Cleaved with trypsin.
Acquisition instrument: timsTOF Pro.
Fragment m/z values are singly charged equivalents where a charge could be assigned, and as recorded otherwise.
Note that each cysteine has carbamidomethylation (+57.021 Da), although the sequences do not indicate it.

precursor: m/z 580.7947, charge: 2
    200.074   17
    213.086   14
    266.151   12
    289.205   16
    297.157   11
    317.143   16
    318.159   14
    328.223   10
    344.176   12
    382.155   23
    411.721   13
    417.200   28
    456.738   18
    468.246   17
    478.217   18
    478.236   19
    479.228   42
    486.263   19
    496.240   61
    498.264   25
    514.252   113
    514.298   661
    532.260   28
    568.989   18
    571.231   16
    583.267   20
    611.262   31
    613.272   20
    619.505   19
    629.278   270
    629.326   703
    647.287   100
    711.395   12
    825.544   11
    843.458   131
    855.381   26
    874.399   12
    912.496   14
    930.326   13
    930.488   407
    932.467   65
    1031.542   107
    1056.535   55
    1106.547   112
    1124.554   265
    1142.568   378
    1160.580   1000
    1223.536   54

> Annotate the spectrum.
* 514.30 = y4
* 629.33 = y5 +D
* 843.46 = y6 +K[hydroxyisobutyryl]
* 930.49 = y7 +S
* 1031.54 = y8 +T
* 532.26 = b4
* 647.29 = b5 +D
* 456.74 = y7-H2O^2
* 213.09 = b2-H2O
* 514.25 = b4-H2O
* 629.28 = b5-H2O
* 855.38 = b7-H2O
* 1160.58 = parent
* 417.20 = int(SK[hydroxyisobutyryl]D)

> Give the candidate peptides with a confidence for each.
ETSK[hydroxyisobutyryl]DPELR
Certainty: 90%